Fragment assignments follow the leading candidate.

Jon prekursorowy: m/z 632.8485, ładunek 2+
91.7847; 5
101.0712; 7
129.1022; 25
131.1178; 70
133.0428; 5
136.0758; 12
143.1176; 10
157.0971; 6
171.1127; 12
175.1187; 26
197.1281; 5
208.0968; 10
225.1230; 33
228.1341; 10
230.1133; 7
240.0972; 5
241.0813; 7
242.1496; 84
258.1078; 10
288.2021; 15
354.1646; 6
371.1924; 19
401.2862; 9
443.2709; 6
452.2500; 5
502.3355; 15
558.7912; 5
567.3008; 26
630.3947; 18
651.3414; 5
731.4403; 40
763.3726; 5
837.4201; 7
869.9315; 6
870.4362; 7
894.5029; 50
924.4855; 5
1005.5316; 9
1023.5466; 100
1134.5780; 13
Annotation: imm. Q = 101.0712; imm. Y = 136.0758; y1 = 175.1187; b2-NH3 = 225.1230; int. TQ = 230.1133; int. QE-H2O = 240.0972; b2 = 242.1496; int. QE = 258.1078; y2 = 288.2021; b3-NH3 = 354.1646; b3 = 371.1924; y3 = 401.2862; y4 = 502.3355; y9-H2O^2 = 567.3008; y5 = 630.3947; y6 = 731.4403; y7 = 894.5029; y8-H2O = 1005.5316; y8 = 1023.5466; y9-NH3 = 1134.5780
Call: LQEYTQTILR (99%)
Mods: none; Theoretical neutral mass: 1263.6823 Da; Precursor mass error: +0.1 ppm; Intensity explained: 70%; Bond coverage: 8 of 9; Neutral mass: 1263.682 Da; Order not shown by the fragments: L1-Q2

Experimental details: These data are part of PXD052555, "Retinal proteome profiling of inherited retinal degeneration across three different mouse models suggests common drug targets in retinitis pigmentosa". Source species: Mus musculus. Experimental condition: material: retina; genotype: Pde6b rd10 homozygous; health: retinitis pigmentosa model; time: postnatal day 38; setting: dark rearing to postnatal day 28, then cyclic light rearing for 9 days; sex: female. Proteolytic enzyme: trypsin. Instrument: Q Exactive, HCD.